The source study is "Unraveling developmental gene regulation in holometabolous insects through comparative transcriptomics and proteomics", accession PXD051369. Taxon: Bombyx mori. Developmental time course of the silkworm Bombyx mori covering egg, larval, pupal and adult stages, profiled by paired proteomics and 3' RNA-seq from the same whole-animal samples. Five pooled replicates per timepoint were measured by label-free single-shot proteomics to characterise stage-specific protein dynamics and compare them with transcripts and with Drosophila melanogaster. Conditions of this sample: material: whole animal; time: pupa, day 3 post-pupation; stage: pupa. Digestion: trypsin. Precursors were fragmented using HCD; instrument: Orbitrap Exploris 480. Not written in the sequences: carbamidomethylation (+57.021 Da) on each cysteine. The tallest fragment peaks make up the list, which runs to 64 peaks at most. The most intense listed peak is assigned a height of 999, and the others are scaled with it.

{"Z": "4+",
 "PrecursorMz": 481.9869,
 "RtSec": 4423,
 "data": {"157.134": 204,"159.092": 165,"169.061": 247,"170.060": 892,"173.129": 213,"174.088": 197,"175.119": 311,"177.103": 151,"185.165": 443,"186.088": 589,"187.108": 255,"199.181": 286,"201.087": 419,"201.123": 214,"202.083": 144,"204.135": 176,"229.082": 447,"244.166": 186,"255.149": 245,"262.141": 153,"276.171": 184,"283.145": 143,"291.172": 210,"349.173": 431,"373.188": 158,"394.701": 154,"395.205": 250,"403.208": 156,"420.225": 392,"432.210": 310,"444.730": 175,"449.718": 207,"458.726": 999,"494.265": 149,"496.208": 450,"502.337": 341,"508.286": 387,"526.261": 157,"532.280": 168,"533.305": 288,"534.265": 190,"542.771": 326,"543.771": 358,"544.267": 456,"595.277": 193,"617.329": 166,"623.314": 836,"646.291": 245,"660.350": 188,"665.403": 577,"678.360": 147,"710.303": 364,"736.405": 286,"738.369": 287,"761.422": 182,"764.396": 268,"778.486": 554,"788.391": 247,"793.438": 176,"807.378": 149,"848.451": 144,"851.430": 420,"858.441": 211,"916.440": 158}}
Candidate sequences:
#1 [Acetyl]-LNHHPFQVSIDVM[Oxidation]SDK, probability 80%
Observed mass: 1923.918 Da
Peak identities: y2 (262.141), y3 (349.173), y4 (496.208), y5 (595.277), y6 (710.303), b4 (544.267), b6 (788.391), b6²⁺ (394.701), b7 (916.440), b7²⁺ (458.726), b13³⁺ (526.261), y4-CH4SO (432.210), b5-H2O (623.314), b7-H2O²⁺ (449.718), b9-H2O²⁺ (542.771), internal-PFQ (373.188)